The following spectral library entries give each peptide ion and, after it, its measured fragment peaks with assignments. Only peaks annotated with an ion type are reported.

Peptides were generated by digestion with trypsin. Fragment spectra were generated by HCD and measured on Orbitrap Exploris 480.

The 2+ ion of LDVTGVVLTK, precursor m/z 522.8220
129.103	13	y1-H2O
130.087	3	y1-NH3
147.113	10	y1
187.110	4	DV-CO internal
187.145	22	LT-CO internal
201.125	46	a2
215.104	3	DV internal
215.141	6	LT internal
229.120	65	b2
230.151	3	y2-H2O
240.136	2	VTG-H2O internal
248.162	15	y2
256.167	9	GVV internal
258.146	12	VTG internal
300.194	2	a3
328.188	8	b3
343.236	3	y3-H2O
357.215	12	VTGV internal
361.247	27	y3
369.251	3	GVVL internal
373.175	2	DVTG internal
399.760	4	y8-H2O^2
411.224	3	b4-H2O
429.239	6	b4
442.306	7	y4-H2O
457.275	2	y9-H2O^2
460.315	18	y4
468.251	2	b5-H2O
559.388	4	y5
616.406	54	y6
699.443	6	y7-H2O
717.455	100	y7
798.517	3	y8-H2O
816.525	55	y8
913.539	5	y9-H2O
931.550	45	y9
Match probability: 99%

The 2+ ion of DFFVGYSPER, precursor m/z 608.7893
102.056	7	immonium E
120.081	57	immonium F
136.077	7	immonium Y
175.120	9	y1
235.109	44	a2
263.104	45	b2
384.191	7	y3-NH3
401.218	6	y3
410.174	21	b3
488.251	11	y4
651.312	11	y5
708.336	100	y6
807.404	51	y7
954.471	26	y8
Match probability: 99%

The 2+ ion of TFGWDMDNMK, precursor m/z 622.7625
104.054	3	immonium M
120.082	16	immonium F
129.103	5	y1-H2O
130.087	2	y1-NH3
147.114	4	y1
159.092	8	immonium W
177.104	4	FG-CO internal
205.098	2	FG internal
216.115	5	GW-CO internal
221.130	100	a2
230.078	1	DN internal
244.109	4	GW internal
249.125	16	b2
278.156	3	y2
288.136	2	b3-H2O
306.146	6	b3
359.138	4	GWD internal
361.119	1	MDN internal
375.171	2	y3-NH3
392.199	8	y3
476.151	2	DMDN internal
490.196	3	y4-NH3
507.228	7	y4
638.268	13	y5
736.270	2	y6-NH3
753.295	24	y6
939.375	14	y7
978.388	1	y8-H2O
979.368	4	y8-NH3
996.397	67	y8
1143.463	3	y9
Match probability: 99%

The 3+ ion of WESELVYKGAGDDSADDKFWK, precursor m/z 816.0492
129.103	42	y1-H2O
130.087	6	y1-NH3
136.077	7	immonium Y
147.114	14	y1
159.093	100	immonium W
217.083	13	ES internal
288.136	41	a2
292.167	22	YK internal
316.130	56	b2
330.168	24	SEL internal
333.194	29	y2
403.166	12	b3
429.237	20	SELV internal
459.211	5	ESEL internal
480.265	18	y3
498.745	11	y8^2
514.195	6	b4-H2O
532.204	6	b4
556.262	7	y9^2
608.357	19	y4
642.281	5	y11^2
645.295	4	b5
706.309	9	y13^2
706.815	11	y13^2 M+1
711.013	6	y19^3
723.383	18	y5
770.363	26	y14^2
810.386	24	precursor-NH3^3
838.419	13	y6
842.893	6	y15-H2O^2
851.895	35	y15^2
892.424	6	y7-NH3
901.431	27	y16^2
901.929	33	y16^2 M+1
909.458	13	y7
957.970	24	y17^2
958.470	36	y17^2 M+1
996.486	20	y8
1013.991	5	y18-NH3^2
1022.491	16	y18^2
1057.023	9	y19-H2O^2
1057.501	16	y19-NH3^2
1066.018	87	y19^2
1111.516	13	y9
1121.540	16	y20-H2O^2
1122.028	18	y20-NH3^2
1130.540	29	y20^2
1226.542	7	y10
1265.534	6	y11-H2O
1283.569	18	y11
1354.600	8	y12
1393.604	4	y13-H2O
1411.626	49	y13
1539.698	11	y14
1702.807	8	y15
Match probability: 99%